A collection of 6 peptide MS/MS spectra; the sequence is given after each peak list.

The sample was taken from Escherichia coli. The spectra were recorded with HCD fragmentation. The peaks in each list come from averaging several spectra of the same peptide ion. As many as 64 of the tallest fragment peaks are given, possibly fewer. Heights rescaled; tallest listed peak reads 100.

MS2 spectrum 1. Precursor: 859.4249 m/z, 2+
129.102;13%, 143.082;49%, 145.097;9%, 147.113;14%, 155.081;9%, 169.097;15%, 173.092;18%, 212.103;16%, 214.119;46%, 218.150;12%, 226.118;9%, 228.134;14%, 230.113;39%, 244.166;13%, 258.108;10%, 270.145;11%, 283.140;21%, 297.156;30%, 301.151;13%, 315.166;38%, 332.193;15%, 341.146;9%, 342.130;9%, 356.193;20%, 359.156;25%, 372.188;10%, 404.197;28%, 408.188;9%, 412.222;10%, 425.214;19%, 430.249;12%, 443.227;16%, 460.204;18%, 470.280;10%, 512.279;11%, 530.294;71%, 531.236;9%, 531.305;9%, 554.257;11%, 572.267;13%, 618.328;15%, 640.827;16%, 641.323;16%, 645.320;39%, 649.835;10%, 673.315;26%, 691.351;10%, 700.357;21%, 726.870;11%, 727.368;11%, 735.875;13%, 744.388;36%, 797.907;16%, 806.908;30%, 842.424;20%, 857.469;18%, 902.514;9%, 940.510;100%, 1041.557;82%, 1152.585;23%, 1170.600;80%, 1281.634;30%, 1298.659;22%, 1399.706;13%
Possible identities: {"AAATQEM(+57.02)TLVDTPNAK": "near certain"}
Order not fixed by the main ion series: M7-T8, T12-P13
Annotation: 129.102 (y1-H2O), 143.082 (b2), 147.113 (y1), 214.119 (b3), 218.150 (y2), 283.140 (int PNA), 297.156 (b4-H2O), 301.151 (int ATQ), 315.166 (b4), 332.193 (y3), 341.146 (int TQE-H2O), 359.156 (int TQE), 372.188 (int AATQ), 412.222 (y4-NH3), 425.214 (b5-H2O), 443.227 (b5), 512.279 (y5-H2O), 530.294 (y5), 531.305 (y5 isotope), 554.257 (b6-H2O), 572.267 (b6), 645.320 (y6), 727.368 (y7-NH3), 744.388 (y7), 857.469 (y8), 940.510 (y9-H2O)

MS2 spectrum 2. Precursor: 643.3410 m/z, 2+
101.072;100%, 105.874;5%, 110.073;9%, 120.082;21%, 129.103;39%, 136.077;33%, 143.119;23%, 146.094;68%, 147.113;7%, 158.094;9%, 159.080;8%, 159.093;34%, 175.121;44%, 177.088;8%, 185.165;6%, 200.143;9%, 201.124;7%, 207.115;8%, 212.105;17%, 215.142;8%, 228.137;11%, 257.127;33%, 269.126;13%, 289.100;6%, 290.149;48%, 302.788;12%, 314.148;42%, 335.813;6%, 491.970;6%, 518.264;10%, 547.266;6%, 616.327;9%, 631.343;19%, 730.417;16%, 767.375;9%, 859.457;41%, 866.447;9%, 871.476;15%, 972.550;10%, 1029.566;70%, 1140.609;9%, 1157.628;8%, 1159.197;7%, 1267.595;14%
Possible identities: {"(+57.02)-AQGIEVLLDDR": "near certain"}
Order not fixed by the main ion series: L8-D9
Annotation: 101.072 (a1), 158.094 (y1-NH3), 175.121 (y1), 257.127 (b2), 290.149 (y2), 314.148 (b3), 518.264 (y4), 631.343 (y5), 730.417 (y6), 859.457 (y7), 972.550 (y8), 1029.566 (y9), 1140.609 (y10-NH3), 1157.628 (y10)

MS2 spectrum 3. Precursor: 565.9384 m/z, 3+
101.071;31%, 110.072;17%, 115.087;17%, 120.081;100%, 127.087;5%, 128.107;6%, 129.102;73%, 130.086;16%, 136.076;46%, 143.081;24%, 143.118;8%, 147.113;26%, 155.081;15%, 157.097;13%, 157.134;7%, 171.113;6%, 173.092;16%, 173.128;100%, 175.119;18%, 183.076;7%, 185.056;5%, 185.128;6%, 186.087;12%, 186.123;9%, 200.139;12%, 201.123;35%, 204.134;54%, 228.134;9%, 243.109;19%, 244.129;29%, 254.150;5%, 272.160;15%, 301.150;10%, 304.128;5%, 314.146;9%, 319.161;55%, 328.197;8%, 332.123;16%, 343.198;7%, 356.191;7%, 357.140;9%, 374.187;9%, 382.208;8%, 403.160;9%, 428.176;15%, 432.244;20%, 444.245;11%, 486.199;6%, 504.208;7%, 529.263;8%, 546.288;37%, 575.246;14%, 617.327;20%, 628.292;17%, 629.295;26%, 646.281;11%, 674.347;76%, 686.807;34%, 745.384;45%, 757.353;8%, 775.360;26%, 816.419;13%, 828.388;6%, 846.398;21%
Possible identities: {"TVAAM(+57.02)SDFAAGANIDGK": "very likely", "TVAAMSD(+57.02)FAAGANIDGK": "long shot"}
Localization is not certain.
Order not fixed by the main ion series: T1-V2, M5-F8
Annotation, taking the likeliest candidate: 115.087 (int AA-CO), 120.081 (imm(F)), 129.102 (y1-H2O), 130.086 (y1-NH3), 143.081 (int AA), 143.118 (int VA-CO), 147.113 (y1), 171.113 (int VA), 173.128 (a2), 186.087 (int AN), 186.123 (y2-H2O), 200.139 (int NI-CO), 201.123 (b2), 204.134 (y2), 228.134 (int NI), 243.109 (int GAN), 254.150 (b3-H2O), 272.160 (b3), 301.150 (y3-H2O), 314.146 (int AGAN), 319.161 (y3), 343.198 (b4), 356.191 (int GANI), 432.244 (y4), 529.263 (y5-NH3), 546.288 (y5), 617.327 (y6), 674.347 (y7), 745.384 (y8), 816.419 (y9)

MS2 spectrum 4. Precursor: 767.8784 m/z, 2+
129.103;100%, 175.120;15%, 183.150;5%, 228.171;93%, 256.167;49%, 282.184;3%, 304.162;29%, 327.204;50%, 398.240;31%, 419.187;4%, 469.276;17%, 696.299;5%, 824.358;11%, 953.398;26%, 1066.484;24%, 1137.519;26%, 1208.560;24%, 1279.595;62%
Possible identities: {"(+57.02)-VVAAAIEQNYDER": "near certain"}
Order not fixed by the main ion series: V1-V2, N9-Y10
Annotation: 129.103 (a1), 175.120 (y1), 228.171 (a2), 256.167 (b2), 304.162 (y2), 327.204 (b3), 398.240 (b4), 419.187 (y3), 469.276 (b5), 696.299 (y5), 824.358 (y6), 953.398 (y7), 1066.484 (y8), 1137.519 (y9), 1208.560 (y10), 1279.595 (y11)

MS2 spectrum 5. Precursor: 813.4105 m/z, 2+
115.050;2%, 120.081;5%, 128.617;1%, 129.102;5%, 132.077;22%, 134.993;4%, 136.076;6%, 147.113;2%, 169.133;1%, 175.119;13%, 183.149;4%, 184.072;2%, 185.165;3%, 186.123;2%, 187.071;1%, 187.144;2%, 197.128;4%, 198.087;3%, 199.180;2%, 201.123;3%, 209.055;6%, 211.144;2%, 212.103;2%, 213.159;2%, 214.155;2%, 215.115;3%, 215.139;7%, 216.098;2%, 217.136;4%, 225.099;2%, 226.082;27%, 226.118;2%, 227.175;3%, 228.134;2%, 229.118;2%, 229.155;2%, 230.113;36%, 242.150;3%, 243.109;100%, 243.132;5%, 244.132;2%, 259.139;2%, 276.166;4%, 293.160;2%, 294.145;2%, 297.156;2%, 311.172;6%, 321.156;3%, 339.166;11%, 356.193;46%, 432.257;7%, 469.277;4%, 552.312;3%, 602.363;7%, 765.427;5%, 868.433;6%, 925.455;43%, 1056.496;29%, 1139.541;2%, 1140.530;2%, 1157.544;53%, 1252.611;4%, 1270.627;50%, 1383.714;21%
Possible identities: {"NQILTMGCYGIGVTR": "near certain"}
Order not fixed by the main ion series: N1-Q2, G10-I11, G12-V13
Annotation: 136.076 (imm(Y)), 175.119 (y1), 187.144 (int LT-CO), 197.128 (int LT-H2O), 199.180 (int IL-CO), 201.123 (int VT), 214.155 (int QI-CO), 215.115 (a2), 215.139 (int LT), 225.099 (b2-H2O), 226.082 (b2-NH3), 227.175 (int IL), 228.134 (int GIG), 242.150 (int QI), 243.109 (b2), 259.139 (y2-NH3), 276.166 (y2), 339.166 (b3-NH3), 356.193 (b3), 432.257 (y4), 469.277 (b4), 552.312 (b5-H2O), 602.363 (y6), 765.427 (y7), 868.433 (y8), 925.455 (y9), 1056.496 (y10), 1139.541 (y11-H2O), 1140.530 (y11-H2O isotope), 1157.544 (y11), 1252.611 (y12-H2O), 1270.627 (y12), 1383.714 (y13)

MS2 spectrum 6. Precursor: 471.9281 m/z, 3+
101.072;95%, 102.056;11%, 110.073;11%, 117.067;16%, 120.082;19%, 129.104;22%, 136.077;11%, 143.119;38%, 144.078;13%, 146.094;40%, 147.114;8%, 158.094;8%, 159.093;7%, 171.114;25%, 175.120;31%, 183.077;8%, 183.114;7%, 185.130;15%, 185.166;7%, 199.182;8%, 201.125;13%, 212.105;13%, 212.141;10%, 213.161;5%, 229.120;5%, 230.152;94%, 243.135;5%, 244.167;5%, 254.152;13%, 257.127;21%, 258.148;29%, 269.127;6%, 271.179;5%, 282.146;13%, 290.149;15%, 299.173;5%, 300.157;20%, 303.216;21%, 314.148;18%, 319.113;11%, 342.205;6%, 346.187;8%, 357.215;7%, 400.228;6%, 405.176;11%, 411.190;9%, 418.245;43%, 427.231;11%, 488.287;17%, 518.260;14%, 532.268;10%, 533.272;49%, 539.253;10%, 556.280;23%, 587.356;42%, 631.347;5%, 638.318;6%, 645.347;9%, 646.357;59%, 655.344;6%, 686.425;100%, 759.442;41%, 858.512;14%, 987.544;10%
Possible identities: {"(+57.02)-AQGIEVLLDDRK": "near certain"}
Order not fixed by the main ion series: A1-Q2
Annotation: 101.072 (a1), 102.056 (imm(E)), 129.104 (y1-H2O), 147.114 (y1), 257.127 (b2), 282.146 (int GIE-H2O), 299.173 (int QGI), 300.157 (int GIE), 303.216 (y2), 314.148 (b3), 342.205 (int IEV), 400.228 (y3-H2O), 418.245 (y3), 427.231 (b4), 533.272 (y4), 539.253 (b5-NH3), 556.280 (b5), 638.318 (b6-NH3), 646.357 (y5), 655.344 (b6), 759.442 (y6), 858.512 (y7)